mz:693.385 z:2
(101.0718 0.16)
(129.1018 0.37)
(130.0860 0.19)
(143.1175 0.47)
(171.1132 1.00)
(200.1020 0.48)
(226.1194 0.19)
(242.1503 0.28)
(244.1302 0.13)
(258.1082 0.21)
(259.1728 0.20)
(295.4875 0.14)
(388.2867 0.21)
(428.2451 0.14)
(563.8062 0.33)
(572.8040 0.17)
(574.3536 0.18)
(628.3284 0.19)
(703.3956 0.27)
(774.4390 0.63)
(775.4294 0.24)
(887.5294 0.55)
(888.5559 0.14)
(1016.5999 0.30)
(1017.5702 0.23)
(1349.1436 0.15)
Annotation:
388.2867	y3+ +KIK
574.3536	y5+ +AD
703.3956	y6+ +E
774.4390	y7+ +A
887.5294	y8+ +L
572.8040	y10++ +QE
171.1132	b2+ +VA
242.1503	b3+ +A
129.1018	y1-H2O+
130.0860	y1-NH3+
563.8062	y10-H2O++
143.1175	a2+
200.1020	internal AQ
244.1302	internal DK
258.1082	internal QE
101.0718	imm. Q
Possible sequences:
#1 VAAQELAEADKIK - secure
Molecular formula: C60H104N16O21
Cleavages seen: 7 of 12
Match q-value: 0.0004
Source protein: Hypersensitive-induced reaction protein 4 (SPD_1984, A0A0H2ZQC2)
Organism: Streptococcus pneumoniae
Measured neutral mass: 1384.755 Da
Order taken from the database: V1-A2, Q4-E5, A9-D10, K11-K13

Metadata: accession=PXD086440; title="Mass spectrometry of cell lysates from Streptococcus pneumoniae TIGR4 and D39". Species in the dataset: Streptococcus pneumoniae TIGR4 and Streptococcus pneumoniae D39. Proteins were subjected to digestion with trypsin. Precursors were fragmented using HCD; instrument: Q Exactive HF.